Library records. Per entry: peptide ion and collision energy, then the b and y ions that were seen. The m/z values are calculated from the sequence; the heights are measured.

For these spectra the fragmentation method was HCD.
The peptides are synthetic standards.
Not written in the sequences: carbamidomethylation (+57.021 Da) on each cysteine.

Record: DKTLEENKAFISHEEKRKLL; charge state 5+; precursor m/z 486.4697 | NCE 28
132.102 | 82 "y1"
187.144 | 66 "y3^2"
244.129 | 35 "b2"
329.242 | 55 "y5^2"
345.177 | 17 "b3"
351.545 | 20 "y8^3"
458.261 | 48 "b4"
467.273 | 31 "y11^3"
490.952 | 34 "y12^3"
515.264 | 19 "b9^2"
526.814 | 67 "y8^2"
533.651 | 23 "y13^3"
570.330 | 100 "y9^2"
571.665 | 31 "y14^3"
587.304 | 67 "b5"
588.798 | 41 "b10^2"
614.679 | 35 "y15^3"
626.872 | 46 "y10^2"
657.693 | 87 "y16^3"
700.406 | 23 "y11^2"
716.346 | 14 "b6"
735.925 | 28 "y12^2"

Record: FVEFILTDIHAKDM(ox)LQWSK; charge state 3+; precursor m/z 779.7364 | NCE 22
147.113 | 5 "y1"
247.144 | 29 "b2"
376.187 | 19 "b3"
523.255 | 13 "b4"
608.324 | 4 "b10^2"
636.339 | 9 "b5"
686.856 | 8 "y11^2"
744.369 | 7 "y12^2"
794.893 | 24 "y13^2"
851.435 | 58 "y14^2"
907.977 | 41 "y15^2"
981.511 | 49 "y16^2"
1046.033 | 100 "y17^2"
1095.567 | 6 "y18^2"

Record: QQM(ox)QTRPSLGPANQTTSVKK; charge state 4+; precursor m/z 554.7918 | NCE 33
147.113 | 74 "y1"
275.208 | 39 "y2"
404.160 | 21 "b3"
461.308 | 23 "y4"
562.356 | 67 "y5"
572.282 | 89 "b10^2"
656.327 | 37 "b12^2"
663.404 | 100 "y6"
713.349 | 36 "b13^2"
791.462 | 22 "y7"
905.505 | 24 "y8"

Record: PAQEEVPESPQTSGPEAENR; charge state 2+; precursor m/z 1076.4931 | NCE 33
169.097 | 4 "b2"
175.119 | 4 "y1"
289.162 | 7 "y2"
297.156 | 26 "b3"
426.198 | 14 "b4"
489.242 | 7 "y4"
555.241 | 48 "b5"
654.309 | 21 "b6"
715.337 | 5 "y6"
772.358 | 6 "y7"
1185.549 | 23 "y11"
1272.582 | 13 "y12"
1401.624 | 4 "y13"
1498.677 | 100 "y14"
1597.745 | 11 "y15"
1855.830 | 4 "y17"

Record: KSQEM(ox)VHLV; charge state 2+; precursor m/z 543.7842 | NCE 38
118.086 | 14 "y1"
216.134 | 18 "b2"
231.170 | 34 "y2"
368.229 | 81 "y3"
428.703 | 78 "b7^2"
473.235 | 20 "b4"
620.271 | 29 "b5"
719.339 | 100 "b6"
743.376 | 16 "y6"
856.398 | 36 "b7"
958.466 | 21 "y8"

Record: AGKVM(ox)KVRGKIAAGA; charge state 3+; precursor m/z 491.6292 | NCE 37
129.066 | 49 "b2"
147.076 | 100 "y2"
218.114 | 25 "y3"
257.161 | 27 "b3"
289.151 | 9 "y4"
356.229 | 45 "b4"
443.768 | 7 "b8^2"
485.811 | 7 "y10^2"
536.326 | 33 "b10^2"
559.329 | 31 "y11^2"
592.868 | 18 "b11^2"
608.863 | 69 "y12^2"
628.387 | 27 "b12^2"
663.906 | 14 "b13^2"
672.911 | 7 "y13^2"
701.422 | 12 "y14^2"
743.452 | 7 "y8"
842.521 | 8 "y9"
970.616 | 9 "y10"

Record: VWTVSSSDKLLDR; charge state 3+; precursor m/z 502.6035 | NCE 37
175.119 | 77 "y1"
286.155 | 19 "b2"
290.146 | 10 "y2"
322.708 | 3 "y5^2"
380.222 | 3 "y6^2"
403.230 | 25 "y3"
423.738 | 8 "y7^2"
467.254 | 17 "y8^2"
486.271 | 7 "b4"
510.770 | 50 "y9^2"
516.314 | 32 "y4"
560.304 | 20 "y10^2"
610.828 | 17 "y11^2"
644.409 | 43 "y5"
666.346 | 18 "b12^2"
759.436 | 14 "y6"
846.468 | 24 "y7"
933.500 | 33 "y8"
990.489 | 2 "b9"
1020.532 | 100 "y9"
1119.600 | 13 "y10"
1220.648 | 5 "y11"

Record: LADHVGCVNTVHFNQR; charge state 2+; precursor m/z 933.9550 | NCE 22
417.220 | 13 "y3"
437.214 | 24 "b4"
536.283 | 65 "b5"
564.289 | 23 "y4"
701.348 | 66 "y5"
715.852 | 14 "y12^2"
784.381 | 100 "y13^2"
841.894 | 33 "y14^2"
852.403 | 19 "b8"
901.464 | 16 "y7"
1015.507 | 26 "y8"
1114.575 | 13 "y9"
1166.562 | 48 "b11"
1303.621 | 16 "b12"
1331.627 | 62 "y11"
1430.696 | 16 "y12"

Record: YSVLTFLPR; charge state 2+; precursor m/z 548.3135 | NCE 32
175.119 | 4 "y1"
251.103 | 31 "b2"
266.666 | 1 "y4^2"
272.172 | 17 "y2"
317.190 | 1 "y5^2"
350.171 | 9 "b3"
373.732 | 1 "y6^2"
385.256 | 12 "y3"
463.255 | 1 "b4"
532.324 | 38 "y4"
564.303 | 1 "b5"
633.372 | 100 "y5"
746.456 | 85 "y6"
845.524 | 36 "y7"
932.556 | 27 "y8"

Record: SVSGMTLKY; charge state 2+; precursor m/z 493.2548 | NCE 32
182.081 | 11 "y1"
187.108 | 53 "b2"
274.140 | 5 "b3"
310.176 | 45 "y2"
400.205 | 1 "y7^2"
423.260 | 12 "y3"
524.308 | 13 "y4"
563.249 | 1 "b6"
655.348 | 6 "y5"
712.370 | 12 "y6"
799.402 | 100 "y7"
898.470 | 1 "y8"